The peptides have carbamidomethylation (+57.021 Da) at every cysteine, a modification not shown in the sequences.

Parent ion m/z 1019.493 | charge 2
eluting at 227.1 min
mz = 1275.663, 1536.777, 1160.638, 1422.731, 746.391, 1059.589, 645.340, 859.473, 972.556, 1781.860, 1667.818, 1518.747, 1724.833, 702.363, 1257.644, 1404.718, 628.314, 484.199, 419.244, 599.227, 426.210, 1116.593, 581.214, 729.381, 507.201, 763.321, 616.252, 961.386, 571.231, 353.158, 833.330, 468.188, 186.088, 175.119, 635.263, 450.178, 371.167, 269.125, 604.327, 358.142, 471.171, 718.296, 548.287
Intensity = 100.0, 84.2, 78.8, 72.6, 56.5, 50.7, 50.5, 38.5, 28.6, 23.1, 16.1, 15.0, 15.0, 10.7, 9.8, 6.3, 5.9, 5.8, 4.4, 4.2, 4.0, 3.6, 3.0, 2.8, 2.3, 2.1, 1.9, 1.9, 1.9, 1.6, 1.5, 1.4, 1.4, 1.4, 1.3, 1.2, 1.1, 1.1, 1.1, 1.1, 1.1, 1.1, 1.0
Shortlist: {"GAGAGGMNFDTSLITPEMLR": 0.99}
Modified residues: none
Formula: C86H140N24O29S2
Theoretical neutral mass: 2036.9659 Da
Cleavages seen: 16 of 19
Precursor neutral mass: 2036.971 Da
Residues whose order the peaks leave open: G1-G3, M18-L19
Ion assignments:
175.119  y(1)
186.088  b(3)
353.158  b(6)-H2O
358.142  internal PEM
371.167  b(6)
419.244  y(3)
484.199  b(7)-H2O
548.287  y(4)
599.227  b(8)-NH3
616.252  b(8)
628.314  y(5)-NH3
645.340  y(5)
746.391  y(6)
763.321  b(9)
859.473  y(7)
961.386  b(11)-H2O
972.556  y(8)
1059.589  y(9)
1160.638  y(10)
1257.644  y(11)-H2O
1275.663  y(11)
1404.718  y(12)-H2O
1422.731  y(12)
1536.777  y(13)
1667.818  y(14)
1724.833  y(15)
1781.860  y(16)

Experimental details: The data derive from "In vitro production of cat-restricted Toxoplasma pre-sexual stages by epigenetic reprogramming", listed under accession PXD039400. Species listed for the study: Homo sapiens and Toxoplasma gondii RH. The study tests whether the transcription factors AP2XII-1 and AP2XI-2 repress merozoite genes in Toxoplasma tachyzoites. Human fibroblasts were infected with an RH strain in which both factors carry auxin-inducible degrons. The cells were treated with indole-3-acetic acid for 24, 32 or 48 h or mock-treated, and whole-proteome changes were measured in three biological replicates per condition. Experimental condition: strain: RH AP2XII-1 mAID / AP2XI-2 mAID; material: infected human foreskin fibroblast cells; genotype: AP2XII-1 and AP2XI-2 conditional double knockdown (auxin-inducible degron); treatment: indole-3-acetic acid (AP2 depletion); time: 48 h; medium: DMEM with 10% fetal bovine serum. Protein digestion was performed with trypsin. The peptides were measured on Q Exactive HF.